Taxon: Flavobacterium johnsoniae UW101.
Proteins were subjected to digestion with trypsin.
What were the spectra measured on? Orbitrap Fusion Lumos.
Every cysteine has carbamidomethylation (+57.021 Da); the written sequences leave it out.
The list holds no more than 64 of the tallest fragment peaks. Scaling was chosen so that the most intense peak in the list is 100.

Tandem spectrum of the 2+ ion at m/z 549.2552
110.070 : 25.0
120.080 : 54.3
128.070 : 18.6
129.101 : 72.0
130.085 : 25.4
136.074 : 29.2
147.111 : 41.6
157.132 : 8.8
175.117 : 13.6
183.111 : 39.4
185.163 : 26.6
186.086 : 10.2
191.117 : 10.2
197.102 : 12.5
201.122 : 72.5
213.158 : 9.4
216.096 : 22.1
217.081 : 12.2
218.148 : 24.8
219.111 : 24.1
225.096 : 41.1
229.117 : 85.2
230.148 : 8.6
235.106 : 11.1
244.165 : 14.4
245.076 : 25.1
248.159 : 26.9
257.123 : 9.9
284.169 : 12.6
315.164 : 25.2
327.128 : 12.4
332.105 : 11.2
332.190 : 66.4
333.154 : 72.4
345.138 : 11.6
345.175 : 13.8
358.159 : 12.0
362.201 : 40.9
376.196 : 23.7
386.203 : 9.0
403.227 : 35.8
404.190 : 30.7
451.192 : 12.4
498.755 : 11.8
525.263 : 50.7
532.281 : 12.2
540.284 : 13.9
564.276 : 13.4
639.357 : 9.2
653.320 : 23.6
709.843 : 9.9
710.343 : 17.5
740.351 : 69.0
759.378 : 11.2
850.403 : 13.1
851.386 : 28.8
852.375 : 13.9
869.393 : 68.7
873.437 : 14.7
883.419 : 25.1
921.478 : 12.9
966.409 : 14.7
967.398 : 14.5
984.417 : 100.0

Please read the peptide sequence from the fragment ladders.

The 2+ precursor ion, m/z 549.2552, has neutral mass 1096.496 Da.

y-ion ladder, read starting at the C-terminus, from H2O plus a proton (19.018):
y1 147.111: +128.093 = K
y2 248.159: +101.048 = T
y3 362.201: +114.042 = N
y4 525.263: +163.062 = Y
y5 653.320: +128.057 = Q
y6 740.351: +87.031 = S
y7 869.393: +129.042 = E
y8 984.417: +115.024 = D
MH+ exceeds the last y ion by 113.09, corresponding to L/I

From the N-terminus, the b series, with one proton (1.007) as its origin:
b2 229.117: +228.110 = a gap (could be D + L/I, or E + V, or M + P, in either order)
b3 358.159: +129.042 = E

We match the spectrum to LDESQYNTK, calculated mass 1096.504 Da. The masses do not tell L from I, so that choice is not read from the ladders.

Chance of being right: 99%
Peak assignments:
mz,ion
147.111,y1
248.159,y2
362.201,y3
525.263,y4
653.320,y5
740.351,y6
869.393,y7
984.417,y8
229.117,b2
358.159,b3
129.101,y1-18
130.085,y1-17
230.148,y2-18
345.175,y3-17
851.386,y7-18
966.409,y8-18
967.398,y8-17
201.122,a2
216.096,internal SQ
217.081,internal ES
245.076,internal DE
327.128,internal ESQ-18
332.105,internal DES
345.138,internal ESQ
136.074,imm. Y